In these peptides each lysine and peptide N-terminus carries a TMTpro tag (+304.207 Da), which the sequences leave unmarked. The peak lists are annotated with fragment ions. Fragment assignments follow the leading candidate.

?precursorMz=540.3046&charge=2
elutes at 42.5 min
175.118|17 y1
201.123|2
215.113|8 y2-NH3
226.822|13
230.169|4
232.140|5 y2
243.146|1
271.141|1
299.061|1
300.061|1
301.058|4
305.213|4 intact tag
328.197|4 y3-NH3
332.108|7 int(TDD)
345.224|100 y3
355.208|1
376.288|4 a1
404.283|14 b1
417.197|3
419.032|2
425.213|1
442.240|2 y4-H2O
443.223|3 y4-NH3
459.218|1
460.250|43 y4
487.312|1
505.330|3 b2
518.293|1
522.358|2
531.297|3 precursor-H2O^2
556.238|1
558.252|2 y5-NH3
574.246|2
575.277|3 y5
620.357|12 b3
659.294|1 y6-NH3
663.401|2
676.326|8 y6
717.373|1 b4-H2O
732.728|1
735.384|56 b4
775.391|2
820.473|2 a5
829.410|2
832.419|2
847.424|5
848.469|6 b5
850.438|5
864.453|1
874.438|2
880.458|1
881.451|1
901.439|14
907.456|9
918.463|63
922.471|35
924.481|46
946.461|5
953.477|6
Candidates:
- VTDDIGR, probability 99%
PTMs: only the fixed ones; Formula: C39[13C]7H79N11[15N]2O16; Monoisotopic mass: 1078.5943 Da; Error: +0.3 ppm; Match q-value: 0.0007; Observed mass: 1078.595 Da; Order taken from the database: none

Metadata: Cleaved with trypsin. MS instrument: Orbitrap Fusion Lumos.